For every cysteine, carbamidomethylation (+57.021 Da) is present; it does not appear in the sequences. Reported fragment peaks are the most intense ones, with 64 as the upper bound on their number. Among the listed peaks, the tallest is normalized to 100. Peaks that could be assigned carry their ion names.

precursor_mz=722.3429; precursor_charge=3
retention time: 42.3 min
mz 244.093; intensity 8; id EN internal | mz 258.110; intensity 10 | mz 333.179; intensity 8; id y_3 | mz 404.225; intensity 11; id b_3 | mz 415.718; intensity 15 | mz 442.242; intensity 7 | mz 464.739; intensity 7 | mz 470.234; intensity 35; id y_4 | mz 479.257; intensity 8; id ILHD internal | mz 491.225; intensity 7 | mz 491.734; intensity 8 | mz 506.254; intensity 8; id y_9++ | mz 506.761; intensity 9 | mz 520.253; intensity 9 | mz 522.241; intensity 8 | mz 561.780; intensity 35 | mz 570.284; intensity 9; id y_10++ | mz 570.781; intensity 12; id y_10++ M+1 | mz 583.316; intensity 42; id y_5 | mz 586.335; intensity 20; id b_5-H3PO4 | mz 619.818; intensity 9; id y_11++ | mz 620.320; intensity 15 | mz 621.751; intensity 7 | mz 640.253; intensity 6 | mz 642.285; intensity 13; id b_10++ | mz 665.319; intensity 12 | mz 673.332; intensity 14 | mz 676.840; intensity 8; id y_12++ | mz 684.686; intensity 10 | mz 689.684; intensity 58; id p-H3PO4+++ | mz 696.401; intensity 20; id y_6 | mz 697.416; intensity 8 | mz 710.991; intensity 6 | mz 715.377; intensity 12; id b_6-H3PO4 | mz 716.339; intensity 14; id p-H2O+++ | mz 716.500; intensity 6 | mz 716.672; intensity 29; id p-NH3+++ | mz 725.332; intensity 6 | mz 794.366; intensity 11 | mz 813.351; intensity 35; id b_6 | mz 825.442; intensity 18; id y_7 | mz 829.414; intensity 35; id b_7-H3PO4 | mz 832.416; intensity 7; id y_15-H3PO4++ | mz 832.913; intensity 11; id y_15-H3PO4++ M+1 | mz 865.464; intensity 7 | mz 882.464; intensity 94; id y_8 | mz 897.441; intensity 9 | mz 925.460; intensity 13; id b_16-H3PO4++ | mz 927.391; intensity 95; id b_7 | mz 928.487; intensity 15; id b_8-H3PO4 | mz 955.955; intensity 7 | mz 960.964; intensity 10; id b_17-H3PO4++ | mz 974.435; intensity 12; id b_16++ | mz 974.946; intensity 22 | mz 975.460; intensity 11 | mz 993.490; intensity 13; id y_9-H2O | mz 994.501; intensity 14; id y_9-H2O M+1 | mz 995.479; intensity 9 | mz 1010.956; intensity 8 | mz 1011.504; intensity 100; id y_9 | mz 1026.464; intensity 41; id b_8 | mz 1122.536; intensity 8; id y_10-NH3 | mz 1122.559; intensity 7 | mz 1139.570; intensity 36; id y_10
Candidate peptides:
1. KQFS[Phospho]LENVQEGEILHDAK (0.99)
Formula: C91H146N25O34P | Monoisotopic mass: 2164.0202 Da | Error: -6.1 ppm | Matched intensity: 75% | Backbone bonds with an ion: 12 of 17 | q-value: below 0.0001 | Taxon: Homo sapiens | Precursor neutral mass: 2164.007 Da | Order taken from the database: K1-F3, S4-E6, A17-K18

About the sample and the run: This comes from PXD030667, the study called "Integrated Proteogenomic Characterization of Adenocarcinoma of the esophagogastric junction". The biological material was derived from Homo sapiens. Digestion was done with trypsin. Source instrument: autoflex.